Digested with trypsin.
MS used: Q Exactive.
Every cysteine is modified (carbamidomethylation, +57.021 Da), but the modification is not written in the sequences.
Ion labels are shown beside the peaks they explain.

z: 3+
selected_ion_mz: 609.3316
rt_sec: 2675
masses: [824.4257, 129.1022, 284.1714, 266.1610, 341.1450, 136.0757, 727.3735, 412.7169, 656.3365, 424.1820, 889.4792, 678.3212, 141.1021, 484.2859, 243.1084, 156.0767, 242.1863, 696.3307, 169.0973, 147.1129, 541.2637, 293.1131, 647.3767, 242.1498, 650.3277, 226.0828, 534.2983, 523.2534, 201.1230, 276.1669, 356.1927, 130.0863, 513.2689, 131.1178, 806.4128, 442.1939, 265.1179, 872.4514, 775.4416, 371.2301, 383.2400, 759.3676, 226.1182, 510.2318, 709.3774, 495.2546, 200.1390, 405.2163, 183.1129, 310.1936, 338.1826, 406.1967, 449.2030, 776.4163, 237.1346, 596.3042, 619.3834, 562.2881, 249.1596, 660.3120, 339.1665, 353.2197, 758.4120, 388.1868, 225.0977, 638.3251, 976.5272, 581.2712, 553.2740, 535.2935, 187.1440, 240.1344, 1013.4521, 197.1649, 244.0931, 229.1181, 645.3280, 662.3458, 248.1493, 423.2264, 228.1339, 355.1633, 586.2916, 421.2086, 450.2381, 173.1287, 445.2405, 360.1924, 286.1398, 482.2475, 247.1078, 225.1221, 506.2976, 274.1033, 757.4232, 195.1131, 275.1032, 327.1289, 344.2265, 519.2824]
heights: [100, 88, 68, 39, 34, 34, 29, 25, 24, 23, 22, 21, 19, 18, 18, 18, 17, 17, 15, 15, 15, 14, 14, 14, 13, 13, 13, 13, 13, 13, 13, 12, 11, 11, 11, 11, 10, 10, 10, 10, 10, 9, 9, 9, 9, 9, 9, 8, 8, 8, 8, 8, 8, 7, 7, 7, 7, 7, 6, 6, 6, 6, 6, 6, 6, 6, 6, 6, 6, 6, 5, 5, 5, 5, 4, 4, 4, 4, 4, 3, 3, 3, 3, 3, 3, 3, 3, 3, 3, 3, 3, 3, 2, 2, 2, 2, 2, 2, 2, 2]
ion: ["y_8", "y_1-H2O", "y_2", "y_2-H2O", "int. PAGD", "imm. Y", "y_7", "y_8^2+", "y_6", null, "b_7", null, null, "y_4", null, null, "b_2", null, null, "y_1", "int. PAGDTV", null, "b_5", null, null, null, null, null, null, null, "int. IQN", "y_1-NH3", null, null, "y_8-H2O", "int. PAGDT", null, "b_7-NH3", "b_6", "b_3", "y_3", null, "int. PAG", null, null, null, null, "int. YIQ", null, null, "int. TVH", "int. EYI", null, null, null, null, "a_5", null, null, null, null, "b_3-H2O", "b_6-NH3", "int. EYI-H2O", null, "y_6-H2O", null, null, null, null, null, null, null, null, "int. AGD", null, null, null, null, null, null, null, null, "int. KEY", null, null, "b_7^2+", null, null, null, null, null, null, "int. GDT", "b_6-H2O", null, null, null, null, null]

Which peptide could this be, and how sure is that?
LKEYIQNLPAGDTVHK (99%)

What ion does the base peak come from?
What appears at m/z 824.4257 is y_8, namely the last 8 residues (PAGDTVHK), charge 1+.

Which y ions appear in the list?
y1, y2, y3, y4, y6, y7 and y8.

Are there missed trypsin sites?
Missed after K2; count 1.